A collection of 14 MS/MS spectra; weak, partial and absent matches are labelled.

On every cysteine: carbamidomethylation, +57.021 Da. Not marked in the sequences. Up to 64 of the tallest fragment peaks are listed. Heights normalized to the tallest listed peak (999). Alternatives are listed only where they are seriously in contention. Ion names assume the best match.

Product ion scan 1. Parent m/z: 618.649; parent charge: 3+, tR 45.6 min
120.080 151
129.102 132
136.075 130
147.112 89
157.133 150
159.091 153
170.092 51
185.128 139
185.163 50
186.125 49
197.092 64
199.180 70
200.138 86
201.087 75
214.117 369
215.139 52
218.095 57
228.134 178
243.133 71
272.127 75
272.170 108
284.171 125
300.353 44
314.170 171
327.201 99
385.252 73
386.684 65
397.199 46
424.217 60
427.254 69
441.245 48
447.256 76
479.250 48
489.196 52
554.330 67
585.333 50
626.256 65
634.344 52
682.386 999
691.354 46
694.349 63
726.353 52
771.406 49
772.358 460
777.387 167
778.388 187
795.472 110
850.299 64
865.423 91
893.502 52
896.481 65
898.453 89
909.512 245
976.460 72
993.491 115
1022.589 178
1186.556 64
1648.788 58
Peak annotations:
F immonium	120.08
y1-H2O	129.10
y1	147.11
a2	157.13
b2	185.13
y2	284.17
b3	314.17
y6 2+	386.68
b4	427.25
internal PEFD	489.20
internal PEFDH	626.26
y6	772.36
b8	898.45
Suggested sequence: IAELIENDALPEFDHK (90%)

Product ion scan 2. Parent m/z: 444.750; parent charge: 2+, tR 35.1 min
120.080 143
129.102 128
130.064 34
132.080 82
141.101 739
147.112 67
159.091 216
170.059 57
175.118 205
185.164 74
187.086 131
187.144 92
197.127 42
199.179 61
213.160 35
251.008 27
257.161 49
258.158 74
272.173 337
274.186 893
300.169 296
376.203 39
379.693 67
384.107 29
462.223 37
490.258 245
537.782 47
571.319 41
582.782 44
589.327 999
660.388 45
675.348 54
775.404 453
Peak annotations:
W immonium	159.09
y1	175.12
y2-NH3	257.16
a2	272.17
y2	274.19
b2	300.17
y6-NH3 2+	379.69
y4	490.26
y5-H2O	571.32
y5	589.33
y6	775.40
Suggested sequence: IWVTDVR (85%)

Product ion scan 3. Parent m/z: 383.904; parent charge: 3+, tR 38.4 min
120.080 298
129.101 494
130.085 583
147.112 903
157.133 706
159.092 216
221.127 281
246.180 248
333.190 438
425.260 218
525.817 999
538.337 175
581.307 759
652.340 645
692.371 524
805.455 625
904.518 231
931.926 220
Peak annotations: no assignments
Suggested sequence: no peptide assigned

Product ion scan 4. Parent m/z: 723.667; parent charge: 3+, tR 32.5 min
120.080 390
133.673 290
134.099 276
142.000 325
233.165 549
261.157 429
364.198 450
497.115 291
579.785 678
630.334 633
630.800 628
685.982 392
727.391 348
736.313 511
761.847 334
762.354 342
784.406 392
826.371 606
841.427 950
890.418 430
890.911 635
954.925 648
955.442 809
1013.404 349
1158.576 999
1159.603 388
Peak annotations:
F immonium	120.08
y7 2+	364.20
y12 2+	579.79
y6	630.33
y7	727.39
b9	736.31
y8	784.41
y9	841.43
y12	1158.58
Suggested sequence: GHGGPGMAAM(+15.99)QPGYGGPPGGRPF (85%)

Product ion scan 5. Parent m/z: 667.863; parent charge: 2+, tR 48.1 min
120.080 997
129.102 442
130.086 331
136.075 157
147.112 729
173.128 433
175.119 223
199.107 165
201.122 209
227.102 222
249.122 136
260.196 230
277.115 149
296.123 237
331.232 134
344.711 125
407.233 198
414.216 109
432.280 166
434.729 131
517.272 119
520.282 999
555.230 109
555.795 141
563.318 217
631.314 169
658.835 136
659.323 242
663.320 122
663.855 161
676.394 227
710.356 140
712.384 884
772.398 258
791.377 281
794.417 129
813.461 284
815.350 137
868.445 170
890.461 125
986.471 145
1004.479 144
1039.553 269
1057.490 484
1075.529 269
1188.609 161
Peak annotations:
y1-H2O	129.10
y1-NH3	130.09
y1	147.11
internal PE-CO	199.11
internal PE	227.10
y2	260.20
y3	331.23
y7 2+	407.23
y4	432.28
y9 2+	520.28
y10 2+	555.80
y5	563.32
y6	676.39
b7	772.40
y7	813.46
b9-H2O	986.47
b9	1004.48
y9	1039.55
b10	1075.53
b11	1188.61
Suggested sequence: (-17.03)-QLAPEHLMTAIK (99%)

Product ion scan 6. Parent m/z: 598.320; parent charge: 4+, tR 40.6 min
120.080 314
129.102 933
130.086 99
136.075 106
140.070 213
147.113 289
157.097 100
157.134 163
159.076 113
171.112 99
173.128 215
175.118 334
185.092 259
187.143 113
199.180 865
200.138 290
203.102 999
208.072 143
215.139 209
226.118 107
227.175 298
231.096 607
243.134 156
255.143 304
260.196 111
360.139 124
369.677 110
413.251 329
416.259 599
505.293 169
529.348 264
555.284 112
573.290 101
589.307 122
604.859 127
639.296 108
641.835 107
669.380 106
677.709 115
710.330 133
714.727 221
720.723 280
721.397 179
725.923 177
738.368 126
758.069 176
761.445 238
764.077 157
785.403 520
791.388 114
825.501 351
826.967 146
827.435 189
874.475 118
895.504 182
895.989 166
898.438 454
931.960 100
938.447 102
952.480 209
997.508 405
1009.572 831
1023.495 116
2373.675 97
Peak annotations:
y1	175.12
a2	203.10
b2	231.10
b3	360.14
b6 2+	369.68
y8 2+	413.25
y4	416.26
y10 2+	505.29
y5	529.35
y12 2+	604.86
y13 2+	669.38
y19 3+	677.71
y20 3+	720.72
y14 2+	725.92
y15 2+	761.45
y8	825.50
y16 2+	826.97
y17 2+	895.50
y10	1009.57
Suggested sequence: TEELQHMALEAKPSPQALGALR (99%)

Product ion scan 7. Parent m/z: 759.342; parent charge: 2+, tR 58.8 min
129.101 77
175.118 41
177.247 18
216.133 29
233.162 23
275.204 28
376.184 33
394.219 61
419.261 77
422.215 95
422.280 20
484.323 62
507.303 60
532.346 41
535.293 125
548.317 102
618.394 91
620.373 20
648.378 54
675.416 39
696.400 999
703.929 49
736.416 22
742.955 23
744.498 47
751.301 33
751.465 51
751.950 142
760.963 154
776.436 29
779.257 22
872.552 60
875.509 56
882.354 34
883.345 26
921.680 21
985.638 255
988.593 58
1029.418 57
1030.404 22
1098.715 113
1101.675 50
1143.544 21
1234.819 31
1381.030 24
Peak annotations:
y1	175.12
a2	233.16
b3	376.18
y7	751.30
y8	882.35
y9	1029.42
Suggested sequence: IFDIFMGDMDASR (90%)

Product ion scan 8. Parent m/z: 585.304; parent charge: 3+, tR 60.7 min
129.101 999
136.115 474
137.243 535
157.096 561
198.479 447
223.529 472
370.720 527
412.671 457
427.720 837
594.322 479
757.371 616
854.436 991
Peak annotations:
a2	129.10
b2	157.10
y7 2+	427.72
y5	594.32
y7	854.44
Suggested sequence: GVMPIAMVTPYVSNFK (60%)

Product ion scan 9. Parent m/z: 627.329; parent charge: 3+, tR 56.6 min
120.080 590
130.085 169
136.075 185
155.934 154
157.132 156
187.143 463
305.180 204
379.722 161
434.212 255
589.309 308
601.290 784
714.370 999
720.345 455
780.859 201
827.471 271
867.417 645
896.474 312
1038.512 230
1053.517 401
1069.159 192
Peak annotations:
F immonium	120.08
y1-NH3	130.09
y3	305.18
y7 2+	434.21
y5	589.31
b5	601.29
b6	714.37
y6	720.35
b7	827.47
y7	867.42
b8-H2O	896.47
y9	1053.52
Suggested sequence: RLESDLLSVFMFHGTK (90%)

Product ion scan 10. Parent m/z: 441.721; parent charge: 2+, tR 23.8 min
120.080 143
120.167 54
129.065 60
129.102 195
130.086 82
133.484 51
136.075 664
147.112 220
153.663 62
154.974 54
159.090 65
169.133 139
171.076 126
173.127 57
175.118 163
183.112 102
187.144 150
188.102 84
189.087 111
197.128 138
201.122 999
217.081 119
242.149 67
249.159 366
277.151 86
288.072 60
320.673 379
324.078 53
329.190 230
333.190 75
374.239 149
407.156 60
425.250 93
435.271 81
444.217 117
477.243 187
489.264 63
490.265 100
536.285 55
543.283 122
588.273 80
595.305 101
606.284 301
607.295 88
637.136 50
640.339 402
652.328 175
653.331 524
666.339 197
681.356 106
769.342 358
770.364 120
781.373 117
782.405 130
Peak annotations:
y1-H2O	129.10
y1-NH3	130.09
Y immonium	136.08
y1	147.11
W immonium	159.09
a2	249.16
b2	277.15
y2	333.19
y4	477.24
y5-H2O	588.27
y5	606.28
y6	769.34
Suggested sequence: LYESGWK (85%)

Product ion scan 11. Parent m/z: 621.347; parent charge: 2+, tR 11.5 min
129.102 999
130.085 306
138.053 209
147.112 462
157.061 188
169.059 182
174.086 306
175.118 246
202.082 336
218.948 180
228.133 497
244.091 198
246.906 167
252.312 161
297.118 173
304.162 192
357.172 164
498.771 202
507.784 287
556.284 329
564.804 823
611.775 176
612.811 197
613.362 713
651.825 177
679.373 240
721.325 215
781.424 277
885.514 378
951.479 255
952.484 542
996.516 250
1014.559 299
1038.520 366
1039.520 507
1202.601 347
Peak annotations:
y1-H2O	129.10
y1-NH3	130.09
y1	147.11
b2	228.13
internal NE	244.09
b3	357.17
y10-H2O 2+	498.77
y10 2+	507.78
y11-NH3 2+	556.28
y11 2+	564.80
y6	613.36
y9	885.51
b10	996.52
y10	1014.56
Suggested sequence: INEGSKPGNVVK (95%)

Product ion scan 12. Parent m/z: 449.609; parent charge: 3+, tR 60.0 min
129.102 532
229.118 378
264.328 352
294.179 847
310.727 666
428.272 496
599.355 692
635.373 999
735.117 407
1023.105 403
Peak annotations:
y1-H2O	129.10
internal ID	229.12
y2	294.18
b5	599.36
y5	635.37
Suggested sequence: M(+15.99)LKPLIDLLFK (85%)

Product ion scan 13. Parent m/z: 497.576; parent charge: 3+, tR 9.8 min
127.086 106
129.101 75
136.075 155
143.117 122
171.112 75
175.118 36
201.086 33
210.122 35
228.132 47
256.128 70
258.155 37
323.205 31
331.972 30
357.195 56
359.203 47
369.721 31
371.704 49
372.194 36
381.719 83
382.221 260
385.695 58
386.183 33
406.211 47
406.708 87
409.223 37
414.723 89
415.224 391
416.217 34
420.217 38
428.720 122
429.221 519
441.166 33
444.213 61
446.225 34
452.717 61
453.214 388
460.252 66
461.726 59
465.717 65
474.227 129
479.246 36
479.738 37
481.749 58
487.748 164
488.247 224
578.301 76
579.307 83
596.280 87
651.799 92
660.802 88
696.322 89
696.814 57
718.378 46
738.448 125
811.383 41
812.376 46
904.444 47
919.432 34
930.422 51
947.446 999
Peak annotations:
a2	143.12
b2	171.11
y1	175.12
y3	359.20
b5	444.21
y4	460.25
y11 2+	596.28
y12-H2O 2+	651.80
y12 2+	660.80
y13 2+	696.32
y8	919.43
Suggested sequence: VAEGSQDESKTPSR (90%)

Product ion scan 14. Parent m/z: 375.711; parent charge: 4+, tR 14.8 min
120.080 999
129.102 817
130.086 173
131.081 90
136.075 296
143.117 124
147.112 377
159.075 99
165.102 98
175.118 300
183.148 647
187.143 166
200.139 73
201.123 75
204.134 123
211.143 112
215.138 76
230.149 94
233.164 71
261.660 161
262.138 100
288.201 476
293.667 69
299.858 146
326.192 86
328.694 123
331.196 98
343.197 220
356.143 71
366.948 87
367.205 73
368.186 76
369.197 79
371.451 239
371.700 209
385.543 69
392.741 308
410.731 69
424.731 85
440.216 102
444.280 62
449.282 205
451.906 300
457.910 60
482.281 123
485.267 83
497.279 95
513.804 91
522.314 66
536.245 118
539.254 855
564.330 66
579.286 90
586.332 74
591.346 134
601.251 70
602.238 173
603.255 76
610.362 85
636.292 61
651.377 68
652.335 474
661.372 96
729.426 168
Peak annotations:
y1	175.12
a2	230.15
y2	288.20
y7 3+	299.86
y5 2+	328.69
b3-NH3	356.14
prec-NH3 4+	371.45
prec-NH3 4+ isotope	371.70
y6 2+	392.74
y7 2+	449.28
y11 3+	457.91
internal KRPD	497.28
y8 2+	513.80
y9 2+	564.33
b5	603.26
Suggested sequence: KEDTELKRPDLR (98%)

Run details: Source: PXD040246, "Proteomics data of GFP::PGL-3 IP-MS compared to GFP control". The material is from Caenorhabditis elegans. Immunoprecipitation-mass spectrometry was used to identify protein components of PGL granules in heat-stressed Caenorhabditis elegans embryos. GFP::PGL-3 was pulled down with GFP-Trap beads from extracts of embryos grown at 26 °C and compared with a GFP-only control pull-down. Sample details: material: embryos; treatment: heat stress (26 °C); extract: GFP-Trap immunoprecipitation. Digestion of the proteins employed trypsin. Mass spectrometer: Orbitrap Exploris 480. Fragmentation method: HCD.